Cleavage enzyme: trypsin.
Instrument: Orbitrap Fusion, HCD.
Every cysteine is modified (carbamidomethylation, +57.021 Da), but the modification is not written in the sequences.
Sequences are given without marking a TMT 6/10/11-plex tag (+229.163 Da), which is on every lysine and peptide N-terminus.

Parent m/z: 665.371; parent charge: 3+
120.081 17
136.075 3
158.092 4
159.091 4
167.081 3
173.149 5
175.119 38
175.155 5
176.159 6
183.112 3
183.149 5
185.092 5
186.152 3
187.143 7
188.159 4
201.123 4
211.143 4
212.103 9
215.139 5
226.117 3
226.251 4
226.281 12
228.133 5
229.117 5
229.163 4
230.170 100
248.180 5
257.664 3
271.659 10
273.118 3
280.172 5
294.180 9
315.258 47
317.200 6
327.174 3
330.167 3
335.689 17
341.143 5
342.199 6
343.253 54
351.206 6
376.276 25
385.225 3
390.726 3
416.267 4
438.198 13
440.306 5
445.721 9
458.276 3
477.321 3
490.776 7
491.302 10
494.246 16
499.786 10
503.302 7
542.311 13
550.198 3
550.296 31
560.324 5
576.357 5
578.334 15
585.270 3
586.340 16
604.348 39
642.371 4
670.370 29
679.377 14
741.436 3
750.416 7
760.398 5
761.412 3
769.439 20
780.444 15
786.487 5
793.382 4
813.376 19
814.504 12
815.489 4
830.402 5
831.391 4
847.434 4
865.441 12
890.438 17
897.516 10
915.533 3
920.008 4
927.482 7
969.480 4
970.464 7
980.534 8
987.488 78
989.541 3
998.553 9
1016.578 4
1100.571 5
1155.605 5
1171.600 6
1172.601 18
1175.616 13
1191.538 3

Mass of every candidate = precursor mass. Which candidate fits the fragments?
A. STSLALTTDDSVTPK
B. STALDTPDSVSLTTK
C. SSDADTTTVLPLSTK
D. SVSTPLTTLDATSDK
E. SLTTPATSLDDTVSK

Option D, SVSTPLTTLDATSDK.

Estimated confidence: 0.99
Peak labels: 230.17 intact tag | 317.20 b1+ | 376.28 y1+ | 416.27 b2+ | 491.30 y2+ | 503.30 b3+ | 560.32 y3-H2O+ | 576.36 a4+ | 578.33 y3+ | 586.34 b4-H2O+ | 604.35 b4+ | 679.38 y4+ | 750.42 y5+ | 847.43 y6-H2O+ | 865.44 y6+ | 897.52 b7-H2O+ | 915.53 b7+ | 998.55 b8-H2O+ | 1016.58 b8+